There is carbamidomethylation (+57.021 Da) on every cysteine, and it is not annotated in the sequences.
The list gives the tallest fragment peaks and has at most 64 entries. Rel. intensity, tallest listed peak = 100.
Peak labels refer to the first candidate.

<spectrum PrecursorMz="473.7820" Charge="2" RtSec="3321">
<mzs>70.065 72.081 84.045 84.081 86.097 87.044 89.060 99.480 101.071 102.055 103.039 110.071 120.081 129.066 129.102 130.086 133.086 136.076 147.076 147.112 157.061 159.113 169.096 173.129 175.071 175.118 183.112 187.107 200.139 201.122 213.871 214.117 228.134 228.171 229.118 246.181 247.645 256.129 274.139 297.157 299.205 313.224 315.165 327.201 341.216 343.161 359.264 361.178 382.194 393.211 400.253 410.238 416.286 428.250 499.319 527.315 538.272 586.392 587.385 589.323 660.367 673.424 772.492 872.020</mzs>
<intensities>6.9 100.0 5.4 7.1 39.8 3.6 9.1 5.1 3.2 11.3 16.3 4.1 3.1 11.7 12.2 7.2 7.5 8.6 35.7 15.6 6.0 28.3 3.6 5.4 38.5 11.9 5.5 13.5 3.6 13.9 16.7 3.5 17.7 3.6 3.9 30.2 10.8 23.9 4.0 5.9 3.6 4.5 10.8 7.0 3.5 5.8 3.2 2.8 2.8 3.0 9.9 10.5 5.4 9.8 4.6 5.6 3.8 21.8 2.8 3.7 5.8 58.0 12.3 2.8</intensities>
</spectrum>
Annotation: y1 +K = 147.112 | y2 +V = 246.181 | y3 +I = 359.264 | y4 +G = 416.286 | y6 +LG = 586.392 | y7 +S = 673.424 | y8 +V = 772.492 | b2 +SS = 175.071 | b3 +V = 274.139 | y1-H2O = 129.102 | y1-NH3 = 130.086 | y2-H2O = 228.171 | b2-H2O = 157.061 | b3-H2O = 256.129 | b4-H2O = 343.161 | a2 = 147.076 | internal SV-CO = 159.113 | internal SV-H2O = 169.096 | internal SL-CO = 173.129 | internal SL-H2O = 183.112 | internal SV = 187.107 | internal SL = 201.122 | internal LGG = 228.134 | internal SLGG = 315.165 | internal GGIV = 327.201 | internal LGGI = 341.216 | V immonium = 72.081 | K-NH3 immonium = 84.081 | L/I immonium = 86.097
Interpretation: SSVSLGGIVK [very strong, 99%]
Precursor mass error: -0.1 ppm
Intensity explained: 70%
Bonds covered: 7 of 9
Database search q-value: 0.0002

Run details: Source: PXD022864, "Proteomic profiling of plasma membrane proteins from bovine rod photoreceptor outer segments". Species listed for the study: Bos taurus and Mus musculus. Experimental condition: material: retina serial section; section number: 1. Enzymatic digestion was performed using trypsin. Mass spectrometer Q Exactive HF, fragmentation HCD.